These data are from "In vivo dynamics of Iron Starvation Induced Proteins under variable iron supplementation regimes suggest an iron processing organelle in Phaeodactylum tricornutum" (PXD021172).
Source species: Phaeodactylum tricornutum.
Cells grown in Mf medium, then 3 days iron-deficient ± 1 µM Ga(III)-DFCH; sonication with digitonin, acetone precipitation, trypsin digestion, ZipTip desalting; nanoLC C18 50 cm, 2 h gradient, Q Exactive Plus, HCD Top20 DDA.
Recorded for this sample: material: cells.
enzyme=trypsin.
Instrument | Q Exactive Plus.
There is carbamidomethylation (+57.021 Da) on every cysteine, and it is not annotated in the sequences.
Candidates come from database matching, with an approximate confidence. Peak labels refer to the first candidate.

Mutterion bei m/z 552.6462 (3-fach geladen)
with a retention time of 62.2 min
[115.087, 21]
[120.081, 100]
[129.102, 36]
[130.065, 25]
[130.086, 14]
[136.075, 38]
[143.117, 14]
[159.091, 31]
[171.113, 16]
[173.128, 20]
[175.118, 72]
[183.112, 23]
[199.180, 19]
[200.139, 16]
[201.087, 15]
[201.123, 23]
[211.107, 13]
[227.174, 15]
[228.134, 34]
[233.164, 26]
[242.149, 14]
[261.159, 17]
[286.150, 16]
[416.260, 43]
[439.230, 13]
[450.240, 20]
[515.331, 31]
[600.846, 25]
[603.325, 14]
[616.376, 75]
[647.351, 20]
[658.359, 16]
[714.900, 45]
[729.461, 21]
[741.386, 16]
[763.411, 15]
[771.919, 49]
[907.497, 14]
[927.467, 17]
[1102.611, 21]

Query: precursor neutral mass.
Using (m/z − 1.00728) × 3, the mass is 1654.917 Da.

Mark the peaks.
y1+ 175.12
y3+ 416.26
y4+ 515.33
y5+ 616.38
y6+ 729.46
y9++ 600.85
y10++ 658.36
y11++ 714.90
y12++ 771.92
b2+ 228.13
b6+ 741.39
b7+ 927.47
y2-NH3+ 286.15
y12-NH3++ 763.41
b2-NH3+ 211.11
a2+ 200.14
int TV-CO 173.13
int TV-H2O 183.11
int TV 201.12
int LQ 242.15
imm. W 159.09

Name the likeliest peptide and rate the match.
LNLDREWLTVLQR (high, 99%)

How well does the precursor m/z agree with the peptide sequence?
Referenced to the computed m/z of 552.6458, the error is +0.8 ppm.

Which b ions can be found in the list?
b2, b6 and b7.